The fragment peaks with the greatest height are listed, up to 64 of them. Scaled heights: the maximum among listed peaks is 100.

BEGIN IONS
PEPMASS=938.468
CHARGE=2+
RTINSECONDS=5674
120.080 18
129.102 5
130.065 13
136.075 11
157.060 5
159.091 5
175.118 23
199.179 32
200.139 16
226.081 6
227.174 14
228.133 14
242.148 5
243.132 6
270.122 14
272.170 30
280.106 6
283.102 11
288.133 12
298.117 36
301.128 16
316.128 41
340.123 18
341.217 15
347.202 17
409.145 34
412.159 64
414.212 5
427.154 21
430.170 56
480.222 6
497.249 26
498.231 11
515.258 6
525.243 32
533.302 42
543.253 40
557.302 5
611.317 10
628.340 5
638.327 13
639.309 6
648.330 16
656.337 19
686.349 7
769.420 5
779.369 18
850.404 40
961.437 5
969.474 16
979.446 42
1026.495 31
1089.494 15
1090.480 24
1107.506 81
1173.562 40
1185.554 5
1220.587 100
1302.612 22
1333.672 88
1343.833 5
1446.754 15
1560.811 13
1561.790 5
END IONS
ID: EWNILIQEAMDSVATR
Assignment confidence: 0.99
Calculated monoisotopic mass: 1874.9196 Da; Share of listed intensity explained: 72%; Organism: Saccharomyces cerevisiae; Neutral mass: 1874.921 Da; Stretches of unproven order: E1-W2, S12-V13, A14-T15
Marked peaks: 175.118 y1, 347.202 y3, 533.302 y5, 648.330 y6, 779.369 y7, 850.404 y8, 979.446 y9, 1107.506 y10, 1220.587 y11, 1333.672 y12, 1446.754 y13, 1560.811 y14, 316.128 b2, 430.170 b3, 543.253 b4, 656.337 b5, 769.420 b6, 961.437 y9-H2O, 1089.494 y10-H2O, 1090.480 y10-NH3, 298.117 b2-H2O, 412.159 b3-H2O, 525.243 b4-H2O, 638.327 b5-H2O, 639.309 b5-NH3, 288.133 a2, 515.258 a4, 628.340 a5, 199.179 int. IL-CO, 200.139 int. NI-CO, 227.174 int. IL, 228.133 int. NI, 242.148 int. IQ, 301.128 int. WN, 341.217 int. NIL, 414.212 int. WNI, 159.091 imm. W

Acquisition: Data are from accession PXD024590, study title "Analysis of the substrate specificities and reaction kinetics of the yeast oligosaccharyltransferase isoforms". The sample material stems from Saccharomyces cerevisiae. Sample details: strain: BY4742 derivative; material: purified oligosaccharyltransferase complex; genotype: OST3 complex only (ost6 deletion, OST3 overexpression, OST4-1D4 tag); extract: tryptic peptides, EndoH deglycosylated. Enzymatic digestion was performed using trypsin. How were the spectra acquired? On Q Exactive, using HCD.